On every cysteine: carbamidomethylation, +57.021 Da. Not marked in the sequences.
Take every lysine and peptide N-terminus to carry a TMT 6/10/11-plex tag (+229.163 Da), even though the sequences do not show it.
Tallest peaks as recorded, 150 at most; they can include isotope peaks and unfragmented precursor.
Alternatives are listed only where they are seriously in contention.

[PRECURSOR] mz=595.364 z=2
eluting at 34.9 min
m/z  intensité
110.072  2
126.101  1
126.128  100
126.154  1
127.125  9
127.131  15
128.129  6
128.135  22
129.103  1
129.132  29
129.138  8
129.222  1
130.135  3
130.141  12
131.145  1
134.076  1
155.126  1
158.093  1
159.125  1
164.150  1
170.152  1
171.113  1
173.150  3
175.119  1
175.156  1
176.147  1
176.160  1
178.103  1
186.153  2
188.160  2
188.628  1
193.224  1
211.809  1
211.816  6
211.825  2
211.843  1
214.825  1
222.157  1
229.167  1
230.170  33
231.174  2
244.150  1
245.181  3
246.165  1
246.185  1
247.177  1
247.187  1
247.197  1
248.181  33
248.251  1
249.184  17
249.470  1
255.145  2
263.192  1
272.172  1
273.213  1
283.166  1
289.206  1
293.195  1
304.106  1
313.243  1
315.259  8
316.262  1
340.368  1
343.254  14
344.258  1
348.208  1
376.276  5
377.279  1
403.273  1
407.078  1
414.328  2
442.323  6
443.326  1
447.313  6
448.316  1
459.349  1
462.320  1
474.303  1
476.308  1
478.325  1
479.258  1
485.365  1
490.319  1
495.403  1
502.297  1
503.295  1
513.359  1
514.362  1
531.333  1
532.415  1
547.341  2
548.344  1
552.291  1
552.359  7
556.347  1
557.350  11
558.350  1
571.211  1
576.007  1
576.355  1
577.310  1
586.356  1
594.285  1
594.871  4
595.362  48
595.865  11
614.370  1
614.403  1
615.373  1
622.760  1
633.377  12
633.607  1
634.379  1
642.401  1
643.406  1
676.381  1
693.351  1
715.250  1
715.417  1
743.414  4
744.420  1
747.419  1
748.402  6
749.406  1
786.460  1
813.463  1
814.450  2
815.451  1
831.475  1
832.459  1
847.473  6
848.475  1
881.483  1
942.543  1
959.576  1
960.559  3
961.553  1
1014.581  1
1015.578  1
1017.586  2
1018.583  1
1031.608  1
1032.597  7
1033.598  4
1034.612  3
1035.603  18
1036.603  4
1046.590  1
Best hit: LVDGEAK
Probability: 0.99
Modified residues: only the fixed ones | Monoisotopic mass: 1188.7120 Da | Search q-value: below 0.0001 | Taxon: Synechococcus elongatus
Marked peaks: 126.128 = reporter, 127.125 = reporter, 127.131 = reporter, 128.129 = reporter, 128.135 = reporter, 129.132 = reporter, 129.138 = reporter, 130.135 = reporter, 130.141 = reporter, 131.145 = reporter, 230.170 = tag ion, 231.174 = tag ion iso1, 315.259 = a1, 316.262 = a1 iso1, 343.254 = b1, 344.258 = b1 iso1, 376.276 = y1, 377.279 = y1 iso1, 414.328 = a2, 442.323 = b2, 443.326 = b2 iso1, 447.313 = y2, 448.316 = y2 iso1, 557.350 = b3, 558.350 = b3 iso1, 576.355 = y3, 586.356 = p-H2O^2+, 595.362 = p^2+, 595.865 = p^2+ iso1, 614.370 = b4, 615.373 = b4 iso1, 633.377 = y4, 634.379 = y4 iso1, 715.417 = a5, 743.414 = b5, 744.420 = b5 iso1, 748.402 = y5, 749.406 = y5 iso1, 786.460 = a6, 814.450 = b6, 815.451 = b6 iso1, 847.473 = y6, 848.475 = y6 iso1

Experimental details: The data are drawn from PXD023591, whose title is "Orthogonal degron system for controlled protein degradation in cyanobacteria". Organism: Synechococcus elongatus PCC 7942 = FACHB-805. Conditions of this sample: strain: PCC 7942; method: TMT labelling, nanoLC-MS/MS Q Exactive HF-X, HCD DDA; mixed conditions: uninduced, 2 h induced, 4 h induced degron system (3 replicates each). Proteins were digested with trypsin.